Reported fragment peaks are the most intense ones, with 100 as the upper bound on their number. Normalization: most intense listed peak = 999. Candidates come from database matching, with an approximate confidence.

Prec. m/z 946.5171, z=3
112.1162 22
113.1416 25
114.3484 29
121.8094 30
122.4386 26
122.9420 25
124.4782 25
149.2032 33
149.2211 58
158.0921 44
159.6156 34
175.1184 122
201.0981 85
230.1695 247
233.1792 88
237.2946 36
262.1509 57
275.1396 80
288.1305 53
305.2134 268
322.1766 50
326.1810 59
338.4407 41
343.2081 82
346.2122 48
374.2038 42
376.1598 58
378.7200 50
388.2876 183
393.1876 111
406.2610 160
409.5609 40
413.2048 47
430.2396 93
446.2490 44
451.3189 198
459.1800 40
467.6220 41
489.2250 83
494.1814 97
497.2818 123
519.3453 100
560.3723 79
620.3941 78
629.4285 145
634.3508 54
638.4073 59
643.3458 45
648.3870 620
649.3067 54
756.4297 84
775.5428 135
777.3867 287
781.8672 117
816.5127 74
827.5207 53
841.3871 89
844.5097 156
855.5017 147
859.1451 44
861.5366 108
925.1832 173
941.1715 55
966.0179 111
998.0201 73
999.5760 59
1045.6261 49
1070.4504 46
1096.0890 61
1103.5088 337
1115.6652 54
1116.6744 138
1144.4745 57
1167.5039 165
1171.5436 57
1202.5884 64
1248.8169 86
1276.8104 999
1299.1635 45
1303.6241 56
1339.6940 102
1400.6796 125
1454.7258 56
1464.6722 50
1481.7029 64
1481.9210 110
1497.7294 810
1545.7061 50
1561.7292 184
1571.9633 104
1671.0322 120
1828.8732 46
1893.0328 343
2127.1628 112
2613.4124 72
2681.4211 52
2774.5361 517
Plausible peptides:
  [TMTpro]-TLEPVK[TMTpro]PPTVPNDYM[Oxidation]TSPAR (0.99)
Chemical formula: C114[13C]14H207N27[15N]4O38S
Monoisotopic mass: 2836.5290 Da
Mass error: +0.2 ppm
Matched intensity: 50%
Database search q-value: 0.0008
Order not shown by the fragments: P4-V5, P8-T9, N12-D13, Y14-T16, P18-A19
Peak assignments:
y1	175.1184
y3	343.2081
y4	430.2396
y7	841.3871
y9	1070.4504
y10	1167.5039
y13	1464.6722
y14	1561.7292
b1	406.2610
b2	519.3453
b3	648.3870
b5	844.5097
b6	1276.8104
b9	1571.9633
b10	1671.0322
y1-NH3	158.0921
y3-NH3	326.1810
y7-CH4SO	777.3867
y10-CH4SO	1103.5088
y12-CH4SO	1303.6241
y13-CH4SO	1400.6796
y14-CH4SO	1497.7294
a3	620.3941
a5	816.5127
a6	1248.8169
parent-CH4SO 3+	925.1832
internal PVK[TMTpro]	629.4285
cleaved tag	305.2134

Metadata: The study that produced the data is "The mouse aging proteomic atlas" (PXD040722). This sample is of Mus musculus origin. Sample conditions: strain: C57BL/6J; genotype: wild type; mixed in run: ages 6, 15, 24 and 30 months. For digestion, trypsin was used. The instrument in this experiment was Orbitrap Fusion Lumos.